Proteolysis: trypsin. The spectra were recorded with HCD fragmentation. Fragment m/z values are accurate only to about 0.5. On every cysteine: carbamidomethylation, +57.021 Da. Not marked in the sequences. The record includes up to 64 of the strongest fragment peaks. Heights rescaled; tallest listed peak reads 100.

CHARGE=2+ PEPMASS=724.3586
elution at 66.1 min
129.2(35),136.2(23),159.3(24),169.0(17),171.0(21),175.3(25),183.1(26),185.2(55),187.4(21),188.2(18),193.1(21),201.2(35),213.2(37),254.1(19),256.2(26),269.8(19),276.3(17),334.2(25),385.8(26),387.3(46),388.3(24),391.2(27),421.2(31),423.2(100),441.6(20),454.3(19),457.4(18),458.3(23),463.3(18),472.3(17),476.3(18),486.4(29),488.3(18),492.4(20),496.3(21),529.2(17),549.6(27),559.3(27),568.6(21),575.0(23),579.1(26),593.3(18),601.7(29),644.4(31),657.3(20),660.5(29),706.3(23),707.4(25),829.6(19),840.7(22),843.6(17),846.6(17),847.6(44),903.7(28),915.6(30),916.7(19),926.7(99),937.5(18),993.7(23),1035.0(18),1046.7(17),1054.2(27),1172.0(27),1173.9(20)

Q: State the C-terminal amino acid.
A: R, arginine.

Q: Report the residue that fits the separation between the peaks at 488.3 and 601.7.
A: That is a gap of 113.4, so it matches leucine or isoleucine (L/I) (residue mass 113.1).

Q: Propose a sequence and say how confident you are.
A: M[+15.9949]EGSTPEVLDVVR (firm, 99%)

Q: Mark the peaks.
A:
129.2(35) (?),136.2(23) (?),159.3(24) (?),169.0(17) (?),171.0(21) (?),175.3(25) (y1),183.1(26) (?),185.2(55) (?),187.4(21) (?),188.2(18) (?),193.1(21) (?),201.2(35) (?),213.2(37) (?),254.1(19) (?),256.2(26) (?),269.8(19) (?),276.3(17) (?),334.2(25) (b3),385.8(26) (?),387.3(46) (?),388.3(24) (?),391.2(27) (?),421.2(31) (b4),423.2(100) (?),441.6(20) (?),454.3(19) (?),457.4(18) (?),458.3(23) (?),463.3(18) (?),472.3(17) (?),476.3(18) (?),486.4(29) (?),488.3(18) (y4),492.4(20) (?),496.3(21) (?),529.2(17) (?),549.6(27) (?),559.3(27) (?),568.6(21) (?),575.0(23) (?),579.1(26) (?),593.3(18) (?),601.7(29) (y5),644.4(31) (?),657.3(20) (?),660.5(29) (?),706.3(23) (?),707.4(25) (?),829.6(19) (y7 or b8-H2O),840.7(22) (?),843.6(17) (?),846.6(17) (?),847.6(44) (b8),903.7(28) (?),915.6(30) (?),916.7(19) (?),926.7(99) (y8),937.5(18) (?),993.7(23) (?),1035.0(18) (?),1046.7(17) (?),1054.2(27) (?),1172.0(27) (y11),1173.9(20) (?)

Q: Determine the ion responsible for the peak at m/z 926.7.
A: Ion: y8. m/z: 926.7. Corresponds to the last 8 residues (PEVLDVVR), charge 1+.

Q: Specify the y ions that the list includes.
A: y1, y4, y5, y8 and y11.